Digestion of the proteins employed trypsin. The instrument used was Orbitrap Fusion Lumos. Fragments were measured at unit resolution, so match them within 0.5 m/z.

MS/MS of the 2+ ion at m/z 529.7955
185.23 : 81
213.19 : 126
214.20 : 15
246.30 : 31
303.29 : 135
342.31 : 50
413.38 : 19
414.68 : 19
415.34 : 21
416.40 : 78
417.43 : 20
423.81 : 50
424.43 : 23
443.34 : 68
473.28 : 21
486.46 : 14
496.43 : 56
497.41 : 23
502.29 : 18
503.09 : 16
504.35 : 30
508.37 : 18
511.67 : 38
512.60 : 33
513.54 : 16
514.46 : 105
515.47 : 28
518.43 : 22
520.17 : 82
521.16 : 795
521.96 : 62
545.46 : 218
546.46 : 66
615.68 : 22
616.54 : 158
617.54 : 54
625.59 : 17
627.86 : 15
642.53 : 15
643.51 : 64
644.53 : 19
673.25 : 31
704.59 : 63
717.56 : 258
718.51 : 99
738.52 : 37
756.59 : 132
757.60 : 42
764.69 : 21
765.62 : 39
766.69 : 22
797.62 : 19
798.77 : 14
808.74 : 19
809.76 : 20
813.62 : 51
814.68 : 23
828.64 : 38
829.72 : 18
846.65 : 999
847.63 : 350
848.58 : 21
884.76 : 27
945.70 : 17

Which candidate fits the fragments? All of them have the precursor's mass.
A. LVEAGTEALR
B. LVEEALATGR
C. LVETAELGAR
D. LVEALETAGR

C, i.e. LVETAELGAR.

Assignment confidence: confident
Annotated peaks: {"185.23": "a2", "213.19": "b2", "246.30": "y2", "303.29": "y3", "342.31": "b3", "416.40": "y4", "417.43": "y4 M+1", "443.34": "b4", "496.43": "b5-H2O", "497.41": "b5-H2O M+1", "514.46": "b5", "515.47": "b5 M+1", "521.16": "parent-H2O(2+)", "545.46": "y5", "546.46": "y5 M+1", "616.54": "y6", "617.54": "y6 M+1", "643.51": "b6", "644.53": "b6 M+1", "717.56": "y7", "718.51": "y7 M+1", "738.52": "b7-H2O", "756.59": "b7", "757.60": "b7 M+1", "813.62": "b8", "814.68": "b8 M+1", "828.64": "y8-H2O", "829.72": "y8-H2O M+1", "846.65": "y8", "847.63": "y8 M+1", "884.76": "b9"}